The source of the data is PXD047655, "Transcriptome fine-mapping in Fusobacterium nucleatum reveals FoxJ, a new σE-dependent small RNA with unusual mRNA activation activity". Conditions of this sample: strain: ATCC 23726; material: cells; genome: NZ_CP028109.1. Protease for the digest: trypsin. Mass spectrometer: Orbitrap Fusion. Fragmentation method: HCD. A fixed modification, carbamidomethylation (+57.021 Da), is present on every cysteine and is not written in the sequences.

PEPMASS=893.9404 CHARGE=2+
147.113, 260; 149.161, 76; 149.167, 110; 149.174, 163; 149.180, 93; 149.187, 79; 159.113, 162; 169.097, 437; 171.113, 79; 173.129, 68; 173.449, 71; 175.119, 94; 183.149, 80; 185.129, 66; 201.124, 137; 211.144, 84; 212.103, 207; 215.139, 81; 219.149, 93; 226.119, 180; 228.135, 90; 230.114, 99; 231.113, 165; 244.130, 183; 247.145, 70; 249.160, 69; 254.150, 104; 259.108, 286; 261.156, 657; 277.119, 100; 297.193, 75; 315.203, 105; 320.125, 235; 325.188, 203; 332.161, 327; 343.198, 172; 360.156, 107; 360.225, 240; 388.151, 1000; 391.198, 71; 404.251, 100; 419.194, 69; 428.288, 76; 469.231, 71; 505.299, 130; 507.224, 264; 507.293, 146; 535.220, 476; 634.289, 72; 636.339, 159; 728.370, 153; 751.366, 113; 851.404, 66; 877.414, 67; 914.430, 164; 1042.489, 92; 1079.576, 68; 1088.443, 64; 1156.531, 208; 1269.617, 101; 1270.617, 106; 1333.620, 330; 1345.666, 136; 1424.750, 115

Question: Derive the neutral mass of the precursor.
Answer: Evaluating 2 × (m/z − 1.00728) gives 1785.866 Da.

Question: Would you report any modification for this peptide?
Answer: Modifications to report: none.

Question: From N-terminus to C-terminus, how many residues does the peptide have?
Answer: 16 amino acid residues.

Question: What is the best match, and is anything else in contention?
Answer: SVPAYLNQYDMTSGLK (confident)

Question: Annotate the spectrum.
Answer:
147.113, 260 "y1"; 149.161, 76 "?"; 149.167, 110 "?"; 149.174, 163 "?"; 149.180, 93 "?"; 149.187, 79 "?"; 159.113, 162 "a2"; 169.097, 437 "b2-H2O"; 171.113, 79 "?"; 173.129, 68 "?"; 173.449, 71 "?"; 175.119, 94 "?"; 183.149, 80 "?"; 185.129, 66 "?"; 201.124, 137 "?"; 211.144, 84 "?"; 212.103, 207 "?"; 215.139, 81 "?"; 219.149, 93 "?"; 226.119, 180 "?"; 228.135, 90 "?"; 230.114, 99 "?"; 231.113, 165 "?"; 244.130, 183 "?"; 247.145, 70 "?"; 249.160, 69 "?"; 254.150, 104 "?"; 259.108, 286 "?"; 261.156, 657 "?"; 277.119, 100 "?"; 297.193, 75 "?"; 315.203, 105 "?"; 320.125, 235 "?"; 325.188, 203 "?"; 332.161, 327 "internal PAY"; 343.198, 172 "?"; 360.156, 107 "?"; 360.225, 240 "?"; 388.151, 1000 "?"; 391.198, 71 "internal YLN"; 404.251, 100 "y4"; 419.194, 69 "?"; 428.288, 76 "?"; 469.231, 71 "?"; 505.299, 130 "y5"; 507.224, 264 "?"; 507.293, 146 "?"; 535.220, 476 "?"; 634.289, 72 "?"; 636.339, 159 "y6"; 728.370, 153 "?"; 751.366, 113 "y7"; 851.404, 66 "?"; 877.414, 67 "?"; 914.430, 164 "y8"; 1042.489, 92 "y9"; 1079.576, 68 "?"; 1088.443, 64 "?"; 1156.531, 208 "y10"; 1269.617, 101 "y11"; 1270.617, 106 "y11 isotope"; 1333.620, 330 "?"; 1345.666, 136 "?"; 1424.750, 115 "?"

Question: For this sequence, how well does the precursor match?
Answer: The error is +3.1 ppm relative to the theoretical m/z of 893.9376.

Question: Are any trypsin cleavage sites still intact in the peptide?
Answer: The peptide contains none.

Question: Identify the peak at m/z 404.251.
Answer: Ion y4 is the peak at m/z 404.251: the last 4 residues (SGLK), charge 1+.

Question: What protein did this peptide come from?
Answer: Pyruvate synthase (nifJ, D5RD18), residues 489 to 504.